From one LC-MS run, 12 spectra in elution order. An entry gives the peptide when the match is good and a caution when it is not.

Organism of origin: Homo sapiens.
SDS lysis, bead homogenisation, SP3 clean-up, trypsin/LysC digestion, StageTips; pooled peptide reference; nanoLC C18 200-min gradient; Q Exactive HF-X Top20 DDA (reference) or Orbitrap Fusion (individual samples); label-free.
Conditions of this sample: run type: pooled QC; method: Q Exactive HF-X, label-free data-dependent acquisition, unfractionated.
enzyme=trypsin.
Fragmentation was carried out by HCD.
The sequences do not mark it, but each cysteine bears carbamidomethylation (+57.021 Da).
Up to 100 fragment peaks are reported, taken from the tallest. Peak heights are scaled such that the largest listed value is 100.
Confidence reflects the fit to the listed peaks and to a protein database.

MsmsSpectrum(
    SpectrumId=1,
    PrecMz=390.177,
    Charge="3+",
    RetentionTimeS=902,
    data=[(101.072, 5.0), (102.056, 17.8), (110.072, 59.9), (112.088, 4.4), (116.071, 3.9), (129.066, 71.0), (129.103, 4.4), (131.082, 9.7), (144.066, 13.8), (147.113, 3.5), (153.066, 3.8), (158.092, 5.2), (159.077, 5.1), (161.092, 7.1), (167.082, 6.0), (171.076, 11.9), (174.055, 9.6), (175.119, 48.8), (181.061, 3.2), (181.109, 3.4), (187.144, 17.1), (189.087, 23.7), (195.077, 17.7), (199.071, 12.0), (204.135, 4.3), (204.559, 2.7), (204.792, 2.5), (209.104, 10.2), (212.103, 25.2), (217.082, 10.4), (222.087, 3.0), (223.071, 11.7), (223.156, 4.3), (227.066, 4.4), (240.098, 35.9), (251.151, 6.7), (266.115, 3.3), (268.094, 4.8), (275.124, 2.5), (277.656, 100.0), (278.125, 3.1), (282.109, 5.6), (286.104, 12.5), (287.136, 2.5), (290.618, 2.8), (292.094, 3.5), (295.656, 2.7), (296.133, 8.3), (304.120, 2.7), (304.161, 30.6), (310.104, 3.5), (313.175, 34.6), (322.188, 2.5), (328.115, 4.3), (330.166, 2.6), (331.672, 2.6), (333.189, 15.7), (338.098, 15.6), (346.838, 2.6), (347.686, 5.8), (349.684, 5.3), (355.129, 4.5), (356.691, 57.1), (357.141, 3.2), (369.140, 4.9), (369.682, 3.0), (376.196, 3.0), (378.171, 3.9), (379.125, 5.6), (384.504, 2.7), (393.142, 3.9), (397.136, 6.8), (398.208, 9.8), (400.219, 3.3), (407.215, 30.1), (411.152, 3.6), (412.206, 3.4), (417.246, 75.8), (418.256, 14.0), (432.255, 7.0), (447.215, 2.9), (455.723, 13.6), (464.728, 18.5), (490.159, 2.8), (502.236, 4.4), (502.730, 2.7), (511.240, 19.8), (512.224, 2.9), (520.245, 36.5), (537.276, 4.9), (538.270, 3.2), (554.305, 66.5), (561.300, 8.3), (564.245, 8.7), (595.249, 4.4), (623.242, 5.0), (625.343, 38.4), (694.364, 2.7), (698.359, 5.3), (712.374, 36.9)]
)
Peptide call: DW[Dioxidation]HHEVSAR - 40%; alternatively anything else - 60%
Fragment annotation:
102.06 immonium E
110.07 immonium H
112.09 immonium R-NH3
158.09 y1-NH3
175.12 y1
333.19 y3
349.68 y6++
369.14 b5++
384.50 precursor-NH3+++
432.26 y4
561.30 y5
698.36 y6

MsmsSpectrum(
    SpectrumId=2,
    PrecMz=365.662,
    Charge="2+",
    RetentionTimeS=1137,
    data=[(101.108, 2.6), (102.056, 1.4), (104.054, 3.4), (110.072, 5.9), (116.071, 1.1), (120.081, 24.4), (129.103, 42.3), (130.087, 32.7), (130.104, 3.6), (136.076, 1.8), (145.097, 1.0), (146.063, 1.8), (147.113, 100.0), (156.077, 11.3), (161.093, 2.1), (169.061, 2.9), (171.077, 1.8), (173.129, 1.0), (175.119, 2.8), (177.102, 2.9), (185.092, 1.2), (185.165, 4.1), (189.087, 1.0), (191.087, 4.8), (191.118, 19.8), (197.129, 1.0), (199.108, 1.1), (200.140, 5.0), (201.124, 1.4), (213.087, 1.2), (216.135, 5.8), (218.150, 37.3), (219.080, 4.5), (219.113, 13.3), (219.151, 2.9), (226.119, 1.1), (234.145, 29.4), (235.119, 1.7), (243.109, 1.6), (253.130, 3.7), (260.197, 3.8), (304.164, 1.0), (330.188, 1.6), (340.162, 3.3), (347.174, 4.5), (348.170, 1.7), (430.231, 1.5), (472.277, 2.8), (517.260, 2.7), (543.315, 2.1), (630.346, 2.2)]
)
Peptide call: EGGFSPH - 25%; alternatively anything else - 75%
Fragment annotation:
102.06 a1
110.07 immonium H
120.08 immonium F
156.08 y1
169.06 b2-H2O
235.12 y2-H2O
253.13 y2
340.16 y3

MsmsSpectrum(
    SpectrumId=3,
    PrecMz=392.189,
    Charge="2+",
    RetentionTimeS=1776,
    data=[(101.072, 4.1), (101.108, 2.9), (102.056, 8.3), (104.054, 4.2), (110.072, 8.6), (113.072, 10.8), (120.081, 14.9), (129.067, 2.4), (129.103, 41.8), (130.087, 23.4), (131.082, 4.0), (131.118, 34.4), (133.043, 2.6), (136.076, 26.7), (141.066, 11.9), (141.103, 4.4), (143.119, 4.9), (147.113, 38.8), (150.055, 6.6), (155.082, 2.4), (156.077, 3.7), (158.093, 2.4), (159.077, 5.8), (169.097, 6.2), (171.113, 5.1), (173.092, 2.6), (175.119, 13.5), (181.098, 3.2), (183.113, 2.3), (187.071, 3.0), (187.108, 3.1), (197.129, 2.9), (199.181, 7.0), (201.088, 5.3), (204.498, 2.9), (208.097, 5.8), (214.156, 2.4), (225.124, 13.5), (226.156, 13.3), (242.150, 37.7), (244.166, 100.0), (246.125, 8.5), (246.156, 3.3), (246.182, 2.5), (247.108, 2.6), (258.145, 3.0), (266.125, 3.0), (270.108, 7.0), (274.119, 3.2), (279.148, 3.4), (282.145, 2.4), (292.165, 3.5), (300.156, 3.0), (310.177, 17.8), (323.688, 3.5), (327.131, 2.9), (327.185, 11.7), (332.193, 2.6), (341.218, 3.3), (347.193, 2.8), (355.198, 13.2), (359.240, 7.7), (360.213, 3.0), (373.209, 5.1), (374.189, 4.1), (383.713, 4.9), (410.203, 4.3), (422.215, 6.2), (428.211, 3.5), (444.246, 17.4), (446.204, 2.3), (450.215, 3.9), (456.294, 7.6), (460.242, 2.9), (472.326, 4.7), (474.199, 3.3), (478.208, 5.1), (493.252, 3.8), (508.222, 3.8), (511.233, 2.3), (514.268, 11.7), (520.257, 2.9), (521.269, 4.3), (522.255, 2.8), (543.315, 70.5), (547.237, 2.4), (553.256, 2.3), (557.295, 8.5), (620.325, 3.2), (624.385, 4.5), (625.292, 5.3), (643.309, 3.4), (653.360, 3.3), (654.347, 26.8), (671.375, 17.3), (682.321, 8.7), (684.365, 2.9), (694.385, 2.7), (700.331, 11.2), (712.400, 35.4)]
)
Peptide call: T[Dehydrated]GEGFYK - 80%; alternatively TGE[Dehydrated]GFYK - 10%
Too few site-determining ions to place the modification firmly.
Fragment annotation (first sequence):
101.11 immonium K
102.06 immonium E
113.07 a2
120.08 immonium F
129.10 y1-H2O
130.09 y1-NH3
136.08 immonium Y
141.07 b2
147.11 y1
270.11 b3
292.17 y2-H2O
310.18 y2
327.13 b4
446.20 a5
474.20 b5
514.27 y4
643.31 y5
682.32 y6-H2O
700.33 y6

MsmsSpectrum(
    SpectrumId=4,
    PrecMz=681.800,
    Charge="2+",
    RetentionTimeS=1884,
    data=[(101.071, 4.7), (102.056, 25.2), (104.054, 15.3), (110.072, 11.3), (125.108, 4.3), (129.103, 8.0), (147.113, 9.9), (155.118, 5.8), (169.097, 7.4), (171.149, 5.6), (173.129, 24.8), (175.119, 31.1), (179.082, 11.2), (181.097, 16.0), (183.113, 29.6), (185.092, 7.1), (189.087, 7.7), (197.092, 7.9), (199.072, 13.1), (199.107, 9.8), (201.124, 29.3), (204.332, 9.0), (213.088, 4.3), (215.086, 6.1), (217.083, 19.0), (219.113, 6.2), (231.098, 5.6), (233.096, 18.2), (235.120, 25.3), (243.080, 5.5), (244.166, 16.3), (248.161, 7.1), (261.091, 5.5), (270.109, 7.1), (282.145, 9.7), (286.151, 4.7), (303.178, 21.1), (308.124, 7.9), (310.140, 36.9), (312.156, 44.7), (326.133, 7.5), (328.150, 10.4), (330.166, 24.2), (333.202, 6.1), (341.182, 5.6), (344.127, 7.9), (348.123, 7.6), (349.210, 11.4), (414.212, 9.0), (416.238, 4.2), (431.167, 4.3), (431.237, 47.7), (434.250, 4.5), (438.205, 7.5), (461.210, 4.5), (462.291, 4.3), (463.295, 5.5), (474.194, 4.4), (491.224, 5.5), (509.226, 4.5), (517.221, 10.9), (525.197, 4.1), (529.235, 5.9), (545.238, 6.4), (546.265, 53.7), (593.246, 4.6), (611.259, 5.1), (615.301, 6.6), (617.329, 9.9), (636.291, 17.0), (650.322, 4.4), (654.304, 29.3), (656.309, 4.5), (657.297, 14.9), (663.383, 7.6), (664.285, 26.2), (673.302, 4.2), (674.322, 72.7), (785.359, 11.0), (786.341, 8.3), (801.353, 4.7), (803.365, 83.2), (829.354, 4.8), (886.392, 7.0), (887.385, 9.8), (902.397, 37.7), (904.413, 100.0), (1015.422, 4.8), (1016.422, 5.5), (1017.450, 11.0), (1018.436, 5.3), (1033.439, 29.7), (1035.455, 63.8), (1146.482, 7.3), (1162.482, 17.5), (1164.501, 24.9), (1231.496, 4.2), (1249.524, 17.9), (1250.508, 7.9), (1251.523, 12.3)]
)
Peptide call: LSEM[Oxidation]T[Dehydrated]EQDQQR - 90%
Molecular formula: C53H87N17O23S
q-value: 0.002
Order taken from the database: M4-T5
Fragment annotation:
101.07 immonium Q
102.06 immonium E
104.05 immonium M
173.13 a2
175.12 y1
183.11 b2-H2O
185.09 internal-T[Dehydrated]E-CO
189.09 internal-SE-CO
199.07 internal-SE-H2O
201.12 b2
213.09 internal-T[Dehydrated]E
217.08 internal-SE
286.15 y2-NH3
303.18 y2
312.16 b3-H2O
330.17 b3
414.21 y3-NH3
431.24 y3
517.22 y8++
529.24 y4-NH3
546.27 y4
656.31 y5-H2O
657.30 y5-NH3
674.32 y5
785.36 y6-H2O
786.34 y6-NH3
803.37 y6
1015.42 y8-H2O
1016.42 y8-H2O iso1
1033.44 y8
1162.48 y9
1231.50 y10-H2O
1249.52 y10

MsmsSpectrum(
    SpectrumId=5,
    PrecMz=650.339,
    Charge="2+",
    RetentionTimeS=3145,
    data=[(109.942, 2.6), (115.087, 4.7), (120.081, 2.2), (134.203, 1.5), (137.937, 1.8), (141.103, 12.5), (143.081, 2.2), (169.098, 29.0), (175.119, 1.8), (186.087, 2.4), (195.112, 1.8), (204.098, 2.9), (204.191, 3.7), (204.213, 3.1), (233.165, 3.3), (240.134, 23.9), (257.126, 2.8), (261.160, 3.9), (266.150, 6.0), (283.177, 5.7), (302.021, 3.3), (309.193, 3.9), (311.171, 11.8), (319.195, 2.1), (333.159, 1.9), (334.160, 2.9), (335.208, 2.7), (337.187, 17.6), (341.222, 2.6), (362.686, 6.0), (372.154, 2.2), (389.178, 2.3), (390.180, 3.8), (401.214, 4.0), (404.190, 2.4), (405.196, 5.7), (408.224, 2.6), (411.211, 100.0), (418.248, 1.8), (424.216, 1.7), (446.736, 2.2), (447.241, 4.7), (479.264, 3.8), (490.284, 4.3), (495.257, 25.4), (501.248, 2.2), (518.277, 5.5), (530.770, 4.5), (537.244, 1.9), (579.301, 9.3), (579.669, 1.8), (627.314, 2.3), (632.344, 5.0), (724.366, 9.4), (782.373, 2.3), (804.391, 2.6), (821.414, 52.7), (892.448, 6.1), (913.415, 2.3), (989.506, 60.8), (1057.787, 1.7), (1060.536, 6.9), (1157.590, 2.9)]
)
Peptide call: AAPAPAPPPEPER - 99%
Molecular formula: C58H90N16O18
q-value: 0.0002
Order taken from the database: P9-E10, P11-E12
Fragment annotation:
115.09 a2
141.10 internal-AP-CO
143.08 b2
169.10 internal-AP
175.12 y1
195.11 internal-PP
240.13 b3
266.15 internal-PAP
283.18 a4
311.17 b4
337.19 internal-APAP
362.69 y6++
401.21 y3
408.22 b5
411.21 y7++
446.74 y8++
479.26 b6
495.26 y9++
530.77 y10++
579.30 y11++
627.31 y5
724.37 y6
804.39 y7-NH3
821.41 y7
892.45 y8
989.51 y9
1060.54 y10
1157.59 y11

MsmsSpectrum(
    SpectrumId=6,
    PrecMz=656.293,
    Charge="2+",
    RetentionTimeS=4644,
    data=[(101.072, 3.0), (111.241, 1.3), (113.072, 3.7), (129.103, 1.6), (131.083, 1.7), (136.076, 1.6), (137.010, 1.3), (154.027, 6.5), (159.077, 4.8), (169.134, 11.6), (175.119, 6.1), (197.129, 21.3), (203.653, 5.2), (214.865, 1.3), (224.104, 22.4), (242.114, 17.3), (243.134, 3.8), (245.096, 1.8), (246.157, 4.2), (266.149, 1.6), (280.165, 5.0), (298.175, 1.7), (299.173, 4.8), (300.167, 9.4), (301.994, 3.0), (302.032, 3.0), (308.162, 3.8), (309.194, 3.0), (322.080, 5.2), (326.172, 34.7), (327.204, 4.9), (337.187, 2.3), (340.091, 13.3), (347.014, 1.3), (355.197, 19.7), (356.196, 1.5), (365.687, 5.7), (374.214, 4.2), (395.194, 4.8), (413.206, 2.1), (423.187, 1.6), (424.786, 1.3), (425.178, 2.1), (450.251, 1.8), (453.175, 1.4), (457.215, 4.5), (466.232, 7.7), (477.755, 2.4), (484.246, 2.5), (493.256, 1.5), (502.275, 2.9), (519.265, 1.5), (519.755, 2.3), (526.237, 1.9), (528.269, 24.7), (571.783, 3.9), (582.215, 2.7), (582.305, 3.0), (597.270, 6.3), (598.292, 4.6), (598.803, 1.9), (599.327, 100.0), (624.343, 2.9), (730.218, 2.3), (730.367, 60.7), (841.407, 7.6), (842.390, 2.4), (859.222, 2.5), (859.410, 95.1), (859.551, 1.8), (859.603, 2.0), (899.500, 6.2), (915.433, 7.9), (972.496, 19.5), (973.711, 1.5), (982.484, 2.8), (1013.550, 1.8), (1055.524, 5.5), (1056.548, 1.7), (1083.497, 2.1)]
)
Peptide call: AST[Phospho]IEMPQQAR - 98%
Molecular formula: C50H87N16O21PS
Order taken from the database: A1-S2
Fragment annotation:
101.07 immonium Q
131.08 a2
159.08 b2
175.12 y1
242.11 b3-H3PO4
243.13 internal-IE
246.16 y2
300.17 y5++
322.08 b3-H2O
340.09 b3
355.20 b4-H3PO4
365.69 y6++
374.21 y3
425.18 a4
453.18 b4
484.25 b5-H3PO4
502.28 y4
528.27 y9-H3PO4++
571.78 y10-H3PO4++
582.22 b5
582.31 y5-NH3
599.33 y5
730.37 y6
841.41 y7-H2O
842.39 y7-NH3
859.41 y7
972.50 y8
1055.52 y9-H3PO4

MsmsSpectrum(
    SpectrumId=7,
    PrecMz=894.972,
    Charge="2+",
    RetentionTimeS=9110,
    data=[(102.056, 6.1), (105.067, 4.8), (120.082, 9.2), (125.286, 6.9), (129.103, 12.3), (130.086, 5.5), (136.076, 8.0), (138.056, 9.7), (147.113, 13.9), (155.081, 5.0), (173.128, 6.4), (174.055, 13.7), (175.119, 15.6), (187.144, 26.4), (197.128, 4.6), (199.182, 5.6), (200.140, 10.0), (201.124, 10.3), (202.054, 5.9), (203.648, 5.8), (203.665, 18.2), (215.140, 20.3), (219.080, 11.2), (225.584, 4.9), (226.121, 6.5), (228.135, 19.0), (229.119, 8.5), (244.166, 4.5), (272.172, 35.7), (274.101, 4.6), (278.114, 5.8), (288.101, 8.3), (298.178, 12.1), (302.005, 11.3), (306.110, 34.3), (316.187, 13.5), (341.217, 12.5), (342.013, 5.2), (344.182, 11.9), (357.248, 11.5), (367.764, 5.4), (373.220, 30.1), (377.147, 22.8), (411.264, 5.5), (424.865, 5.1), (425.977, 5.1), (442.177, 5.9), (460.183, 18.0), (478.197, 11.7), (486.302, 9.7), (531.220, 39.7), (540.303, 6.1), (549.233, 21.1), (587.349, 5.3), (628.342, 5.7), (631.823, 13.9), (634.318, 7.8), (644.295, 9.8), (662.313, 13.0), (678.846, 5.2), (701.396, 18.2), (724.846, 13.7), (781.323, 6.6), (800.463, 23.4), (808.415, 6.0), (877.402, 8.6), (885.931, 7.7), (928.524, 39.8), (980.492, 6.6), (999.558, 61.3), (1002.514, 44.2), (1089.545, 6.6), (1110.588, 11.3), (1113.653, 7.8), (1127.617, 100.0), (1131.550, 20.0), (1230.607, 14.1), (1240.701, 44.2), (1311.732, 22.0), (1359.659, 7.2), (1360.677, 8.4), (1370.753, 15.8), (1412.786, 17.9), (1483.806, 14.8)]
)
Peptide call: SW[Dioxidation]ATAIQAQVNTLTPR - 90%
Molecular formula: C77H125N23O26
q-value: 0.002
Order taken from the database: S1-W2
Fragment annotation:
175.12 y1
187.14 internal-TL-CO
197.13 internal-TL-H2O
200.14 internal-QV-CO
215.14 internal-TL
228.14 internal-QV
272.17 y2
278.11 a2
288.10 b2-H2O
298.18 internal-TLT-H2O
306.11 b2
316.19 internal-TLT
373.22 y3
377.15 b3
460.18 b4-H2O
478.20 b4
486.30 y4
531.22 b5-H2O
549.23 b5
587.35 y5
634.32 a6
644.30 b6-H2O
662.31 b6
701.40 y6
800.46 y7
928.52 y8
999.56 y9
1110.59 y10-NH3
1127.62 y10
1240.70 y11
1311.73 y12
1412.79 y13
1483.81 y14

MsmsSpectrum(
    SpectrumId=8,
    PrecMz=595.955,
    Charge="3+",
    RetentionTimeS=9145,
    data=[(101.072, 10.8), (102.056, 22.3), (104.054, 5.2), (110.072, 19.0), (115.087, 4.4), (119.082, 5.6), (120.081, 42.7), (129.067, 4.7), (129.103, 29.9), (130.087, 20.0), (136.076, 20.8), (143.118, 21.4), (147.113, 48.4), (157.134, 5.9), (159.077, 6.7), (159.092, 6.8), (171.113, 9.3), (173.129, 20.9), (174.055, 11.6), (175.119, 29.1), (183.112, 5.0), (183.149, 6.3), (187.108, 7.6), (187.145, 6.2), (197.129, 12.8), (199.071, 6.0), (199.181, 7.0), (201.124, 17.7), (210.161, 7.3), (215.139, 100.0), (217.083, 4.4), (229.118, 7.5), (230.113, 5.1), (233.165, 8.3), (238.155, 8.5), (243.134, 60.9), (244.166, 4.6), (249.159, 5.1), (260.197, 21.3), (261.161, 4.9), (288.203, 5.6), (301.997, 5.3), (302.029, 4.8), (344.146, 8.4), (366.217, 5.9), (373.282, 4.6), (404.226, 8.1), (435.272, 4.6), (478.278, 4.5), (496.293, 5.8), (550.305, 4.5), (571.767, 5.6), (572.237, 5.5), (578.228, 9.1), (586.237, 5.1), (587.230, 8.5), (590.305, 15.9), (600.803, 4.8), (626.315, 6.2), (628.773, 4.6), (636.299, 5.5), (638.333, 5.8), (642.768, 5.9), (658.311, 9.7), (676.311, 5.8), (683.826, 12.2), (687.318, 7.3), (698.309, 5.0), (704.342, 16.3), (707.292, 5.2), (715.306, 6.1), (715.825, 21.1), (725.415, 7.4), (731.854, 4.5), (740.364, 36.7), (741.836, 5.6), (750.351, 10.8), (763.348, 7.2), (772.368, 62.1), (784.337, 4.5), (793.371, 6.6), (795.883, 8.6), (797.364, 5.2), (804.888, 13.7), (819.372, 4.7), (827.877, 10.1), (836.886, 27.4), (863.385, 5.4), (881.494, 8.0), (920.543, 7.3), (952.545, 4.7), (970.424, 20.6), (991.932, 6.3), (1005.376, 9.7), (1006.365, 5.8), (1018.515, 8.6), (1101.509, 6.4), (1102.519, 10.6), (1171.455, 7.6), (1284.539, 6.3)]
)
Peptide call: LELDDVTSNM[Oxidation]EQIIK plus a sodium ion in place of a proton (+21.982 Da), site not determined - 90%
Fragment annotation:
101.07 immonium Q
102.06 immonium E
104.05 immonium M
129.10 y1-H2O
130.09 y1-NH3
147.11 y1
187.15 y3++
215.14 a2
243.13 b2
260.20 y2
344.15 internal-LDD
373.28 y3
600.80 y10++
626.32 y11-CH4SO++
658.31 y11++
683.83 y12-CH4SO++
715.83 y12++
740.36 y13-CH4SO++
772.37 y13++
804.89 y14-CH4SO++
827.88 y14-H2O++
836.89 y14++
1101.51 y9

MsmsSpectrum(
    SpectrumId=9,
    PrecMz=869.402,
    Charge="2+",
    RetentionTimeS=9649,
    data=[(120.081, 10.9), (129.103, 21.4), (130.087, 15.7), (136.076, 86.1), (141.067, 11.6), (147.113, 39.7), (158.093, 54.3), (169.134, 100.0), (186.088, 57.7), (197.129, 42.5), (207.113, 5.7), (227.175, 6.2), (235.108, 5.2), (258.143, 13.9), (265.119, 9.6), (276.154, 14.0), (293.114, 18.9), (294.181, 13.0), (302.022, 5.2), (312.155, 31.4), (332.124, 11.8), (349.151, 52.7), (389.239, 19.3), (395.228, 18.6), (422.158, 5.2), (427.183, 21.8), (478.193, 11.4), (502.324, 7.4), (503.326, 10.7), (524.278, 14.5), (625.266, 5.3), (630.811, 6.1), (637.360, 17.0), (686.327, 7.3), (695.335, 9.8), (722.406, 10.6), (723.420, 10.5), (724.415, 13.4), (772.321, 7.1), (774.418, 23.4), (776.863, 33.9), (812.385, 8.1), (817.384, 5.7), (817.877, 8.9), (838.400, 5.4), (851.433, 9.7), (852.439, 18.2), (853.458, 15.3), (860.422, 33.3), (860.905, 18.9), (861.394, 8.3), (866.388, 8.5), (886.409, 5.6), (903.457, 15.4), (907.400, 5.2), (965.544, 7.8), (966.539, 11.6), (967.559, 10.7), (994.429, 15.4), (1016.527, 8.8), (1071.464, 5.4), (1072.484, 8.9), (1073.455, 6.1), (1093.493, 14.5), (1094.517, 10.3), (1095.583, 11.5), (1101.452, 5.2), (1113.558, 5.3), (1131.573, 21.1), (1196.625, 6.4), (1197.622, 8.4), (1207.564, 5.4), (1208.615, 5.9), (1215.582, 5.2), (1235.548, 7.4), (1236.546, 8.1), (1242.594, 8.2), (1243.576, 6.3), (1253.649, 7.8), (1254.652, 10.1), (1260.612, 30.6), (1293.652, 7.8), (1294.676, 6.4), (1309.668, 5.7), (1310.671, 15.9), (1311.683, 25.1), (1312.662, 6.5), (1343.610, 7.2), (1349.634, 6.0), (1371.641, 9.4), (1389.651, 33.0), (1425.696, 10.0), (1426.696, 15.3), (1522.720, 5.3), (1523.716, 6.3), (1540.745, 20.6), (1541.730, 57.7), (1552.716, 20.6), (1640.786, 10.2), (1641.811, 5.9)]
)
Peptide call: NAYEES[Formyl]LEHLETFK - 90%
Molecular formula: C77H112N18O28
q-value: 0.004
Order taken from the database: S6-L7
Fragment annotation:
120.08 immonium F
129.10 y1-H2O
130.09 y1-NH3
136.08 immonium Y
147.11 y1
158.09 a2
186.09 b2
207.11 internal-AY-CO
235.11 internal-AY
265.12 internal-YE-CO
293.11 internal-YE
294.18 y2
332.12 b3-NH3
349.15 b3
395.23 y3
422.16 internal-YEE
478.19 b4
524.28 y4
630.81 y10++
637.36 y5
686.33 y11-H2O++
695.34 y11++
774.42 y6
776.86 y12++
812.39 y13++
903.46 y7
1073.46 a9
1101.45 b9
1113.56 y9-H2O
1131.57 y9
1242.59 y10-H2O
1243.58 y10-NH3
1260.61 y10
1371.64 y11-H2O
1389.65 y11
1552.72 y12

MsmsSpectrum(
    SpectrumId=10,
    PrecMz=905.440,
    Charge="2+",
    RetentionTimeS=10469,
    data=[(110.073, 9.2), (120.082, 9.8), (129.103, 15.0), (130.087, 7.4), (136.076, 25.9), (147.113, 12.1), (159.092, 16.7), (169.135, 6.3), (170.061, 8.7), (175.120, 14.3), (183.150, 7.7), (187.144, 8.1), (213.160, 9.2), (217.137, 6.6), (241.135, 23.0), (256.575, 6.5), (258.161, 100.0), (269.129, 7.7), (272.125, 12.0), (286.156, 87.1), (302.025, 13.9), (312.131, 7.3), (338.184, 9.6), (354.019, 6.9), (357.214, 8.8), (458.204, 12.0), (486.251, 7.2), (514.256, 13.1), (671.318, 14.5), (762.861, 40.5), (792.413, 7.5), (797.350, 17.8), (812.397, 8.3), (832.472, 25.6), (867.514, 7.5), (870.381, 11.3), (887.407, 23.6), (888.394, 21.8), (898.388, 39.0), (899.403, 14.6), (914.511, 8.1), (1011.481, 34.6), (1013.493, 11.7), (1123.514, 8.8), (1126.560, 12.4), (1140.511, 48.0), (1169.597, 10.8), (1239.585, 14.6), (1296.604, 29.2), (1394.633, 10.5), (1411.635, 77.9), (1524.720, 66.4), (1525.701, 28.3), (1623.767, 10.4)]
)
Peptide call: WVLN[Deamidated]GVELTNSEEYR - 99%
Molecular formula: C80H120N20O28
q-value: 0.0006
Order taken from the database: N10-E13
Fragment annotation:
136.08 immonium Y
159.09 immonium W
175.12 y1
213.16 internal-VL
258.16 a2
272.13 internal-N[Deamidated]GV
286.16 b2
338.18 y2
762.86 y13++
797.35 y6
812.40 y14++
898.39 y7
1011.48 y8
1140.51 y9
1239.59 y10
1296.60 y11
1394.63 y12-NH3
1411.64 y12
1524.72 y13
1623.77 y14

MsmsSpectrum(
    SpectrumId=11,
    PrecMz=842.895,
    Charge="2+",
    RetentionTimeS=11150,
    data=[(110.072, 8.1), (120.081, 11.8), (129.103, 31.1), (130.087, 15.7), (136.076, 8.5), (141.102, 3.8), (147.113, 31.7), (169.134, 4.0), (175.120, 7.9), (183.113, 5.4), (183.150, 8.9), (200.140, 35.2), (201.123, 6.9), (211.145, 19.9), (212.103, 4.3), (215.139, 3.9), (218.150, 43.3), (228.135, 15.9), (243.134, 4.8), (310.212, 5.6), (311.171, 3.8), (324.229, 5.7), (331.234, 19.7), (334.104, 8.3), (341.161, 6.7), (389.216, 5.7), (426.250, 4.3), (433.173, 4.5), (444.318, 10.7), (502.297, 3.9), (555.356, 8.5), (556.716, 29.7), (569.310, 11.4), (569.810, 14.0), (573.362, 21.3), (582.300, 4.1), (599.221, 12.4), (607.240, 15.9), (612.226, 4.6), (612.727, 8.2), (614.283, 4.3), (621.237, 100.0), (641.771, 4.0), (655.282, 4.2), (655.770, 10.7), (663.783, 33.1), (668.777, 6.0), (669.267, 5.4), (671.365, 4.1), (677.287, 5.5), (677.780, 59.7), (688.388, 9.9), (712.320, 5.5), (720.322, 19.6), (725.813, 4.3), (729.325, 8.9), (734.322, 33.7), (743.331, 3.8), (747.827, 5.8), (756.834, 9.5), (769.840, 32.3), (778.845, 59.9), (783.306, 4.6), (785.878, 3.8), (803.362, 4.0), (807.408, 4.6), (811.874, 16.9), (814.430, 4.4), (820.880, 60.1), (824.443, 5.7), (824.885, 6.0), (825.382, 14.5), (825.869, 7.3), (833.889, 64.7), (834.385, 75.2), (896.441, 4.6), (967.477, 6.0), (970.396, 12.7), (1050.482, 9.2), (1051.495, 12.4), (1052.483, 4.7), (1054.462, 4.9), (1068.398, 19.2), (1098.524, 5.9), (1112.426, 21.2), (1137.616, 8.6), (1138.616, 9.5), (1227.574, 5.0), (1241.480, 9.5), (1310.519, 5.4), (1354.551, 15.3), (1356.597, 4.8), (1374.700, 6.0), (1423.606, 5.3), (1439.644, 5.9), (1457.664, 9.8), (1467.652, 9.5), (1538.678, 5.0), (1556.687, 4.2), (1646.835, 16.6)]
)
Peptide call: NLTEEMAGLDEIIAK, carrying a calcium ion in place of two protons (+37.947 Da) at an undetermined site - 90%
Fragment annotation:
129.10 y1-H2O
130.09 y1-NH3
147.11 y1
200.14 a2
201.12 y2-NH3
218.15 y2
228.14 b2
311.17 b3-H2O
331.23 y3
444.32 y4
555.36 y5-H2O
573.36 y5
614.28 y11++
720.32 y13-H2O++
729.33 y13++
785.88 y14++
833.89 precursor-H2O++
834.39 precursor-NH3++
896.44 y8
967.48 y9
1098.52 y10
1112.43 b10
1227.57 y11
1241.48 b11
1354.55 b12
1356.60 y12
1439.64 y13-H2O
1457.66 y13
1467.65 b13
1538.68 b14

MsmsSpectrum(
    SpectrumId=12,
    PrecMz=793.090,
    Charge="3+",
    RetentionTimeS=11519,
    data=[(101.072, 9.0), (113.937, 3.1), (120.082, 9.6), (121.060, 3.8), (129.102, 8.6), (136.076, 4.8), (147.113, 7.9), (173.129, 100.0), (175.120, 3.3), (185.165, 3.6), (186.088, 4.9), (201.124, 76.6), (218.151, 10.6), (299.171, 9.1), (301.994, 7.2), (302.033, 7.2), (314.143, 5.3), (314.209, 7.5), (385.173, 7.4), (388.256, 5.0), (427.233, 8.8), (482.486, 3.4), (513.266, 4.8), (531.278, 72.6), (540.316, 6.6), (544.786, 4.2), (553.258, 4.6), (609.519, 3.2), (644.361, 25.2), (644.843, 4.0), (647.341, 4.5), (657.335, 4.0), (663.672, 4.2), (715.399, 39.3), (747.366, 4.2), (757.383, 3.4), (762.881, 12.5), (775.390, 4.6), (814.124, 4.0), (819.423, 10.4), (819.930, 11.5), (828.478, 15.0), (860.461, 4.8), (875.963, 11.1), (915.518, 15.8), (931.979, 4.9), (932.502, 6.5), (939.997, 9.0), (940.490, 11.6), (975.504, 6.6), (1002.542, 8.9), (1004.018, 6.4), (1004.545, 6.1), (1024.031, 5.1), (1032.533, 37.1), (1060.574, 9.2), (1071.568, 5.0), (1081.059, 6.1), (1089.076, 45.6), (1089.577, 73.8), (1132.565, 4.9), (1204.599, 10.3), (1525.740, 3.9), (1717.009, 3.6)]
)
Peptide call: unknown